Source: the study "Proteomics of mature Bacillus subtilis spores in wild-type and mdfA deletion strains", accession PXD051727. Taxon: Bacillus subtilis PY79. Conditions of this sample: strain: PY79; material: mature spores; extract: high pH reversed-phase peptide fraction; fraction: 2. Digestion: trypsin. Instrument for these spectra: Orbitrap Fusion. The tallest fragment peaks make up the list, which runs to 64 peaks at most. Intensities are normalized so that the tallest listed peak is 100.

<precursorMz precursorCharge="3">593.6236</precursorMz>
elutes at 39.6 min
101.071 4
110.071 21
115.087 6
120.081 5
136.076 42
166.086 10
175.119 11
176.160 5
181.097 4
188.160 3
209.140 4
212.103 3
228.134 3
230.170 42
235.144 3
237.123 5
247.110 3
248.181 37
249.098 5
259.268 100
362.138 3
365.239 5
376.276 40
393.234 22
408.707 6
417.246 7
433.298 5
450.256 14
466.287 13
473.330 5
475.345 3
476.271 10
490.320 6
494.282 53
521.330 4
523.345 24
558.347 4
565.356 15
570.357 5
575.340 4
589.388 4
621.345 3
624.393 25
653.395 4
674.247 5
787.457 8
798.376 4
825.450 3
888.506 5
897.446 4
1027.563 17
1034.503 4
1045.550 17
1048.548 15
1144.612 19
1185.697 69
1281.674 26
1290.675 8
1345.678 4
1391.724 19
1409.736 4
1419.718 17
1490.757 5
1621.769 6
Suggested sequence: VM[Oxidation]DENSAQTYTFK[TMT6plex] (99%)
Mods: oxidation on M2 and a TMT 6/10/11-plex tag on K13; Calculated mass: 1777.8396 Da; Error: +5.3 ppm; Backbone bonds with an ion: 7 of 12; Residues the ladder does not order: V1-M2, E4-Q8
Assigned peaks: immonium Q 101.07, immonium F 120.08, immonium Y 136.08, tag ion 230.17, b2 247.11, b3 362.14, y1 376.28, y2 523.35, y3 624.39, b6-H2O 674.25, y4 787.46, y5 888.51